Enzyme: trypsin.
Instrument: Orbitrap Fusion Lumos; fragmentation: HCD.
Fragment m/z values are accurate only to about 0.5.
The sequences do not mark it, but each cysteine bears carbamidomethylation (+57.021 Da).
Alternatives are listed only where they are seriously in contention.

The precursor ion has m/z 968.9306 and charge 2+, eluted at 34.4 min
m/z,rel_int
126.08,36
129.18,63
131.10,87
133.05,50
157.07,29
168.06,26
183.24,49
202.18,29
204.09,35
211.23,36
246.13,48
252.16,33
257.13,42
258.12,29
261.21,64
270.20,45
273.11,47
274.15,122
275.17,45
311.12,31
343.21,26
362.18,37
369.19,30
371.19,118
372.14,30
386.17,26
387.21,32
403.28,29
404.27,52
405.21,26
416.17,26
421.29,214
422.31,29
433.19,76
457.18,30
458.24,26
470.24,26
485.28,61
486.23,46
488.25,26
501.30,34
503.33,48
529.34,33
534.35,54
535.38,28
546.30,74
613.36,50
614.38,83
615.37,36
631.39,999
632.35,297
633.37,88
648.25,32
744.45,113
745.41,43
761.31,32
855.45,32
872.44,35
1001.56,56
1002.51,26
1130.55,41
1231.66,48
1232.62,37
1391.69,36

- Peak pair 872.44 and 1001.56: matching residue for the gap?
  The observed gap, 129.12, agrees with the residue mass of glutamate (E), 129.04.

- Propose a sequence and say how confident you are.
  LCSNACTEEQIPLCNK - firm

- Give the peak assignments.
  y1-H2O at 129.18, a2 at 246.13, y2 at 261.21, b2 at 274.15, b3-H2O at 343.21, y3-H2O at 403.28, y3-NH3 at 404.27, y3 at 421.29, y3 iso1 at 422.31, b4-H2O at 457.18, y8++ at 501.30, b5-NH3 at 529.34, y4 at 534.35, b5 at 546.30, y5-H2O at 613.36, y5-NH3 at 614.38, y5-NH3 iso1 at 615.37, y5 at 631.39, y5 iso1 at 632.35, y6 at 744.45, y6 iso1 at 745.41, y7-NH3 at 855.45, y7 at 872.44, y8 at 1001.56, y8 iso1 at 1002.51, y9 at 1130.55, y10 at 1231.66, y10 iso1 at 1232.62, y11 at 1391.69

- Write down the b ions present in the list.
  b2 and b5.

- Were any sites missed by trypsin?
  None.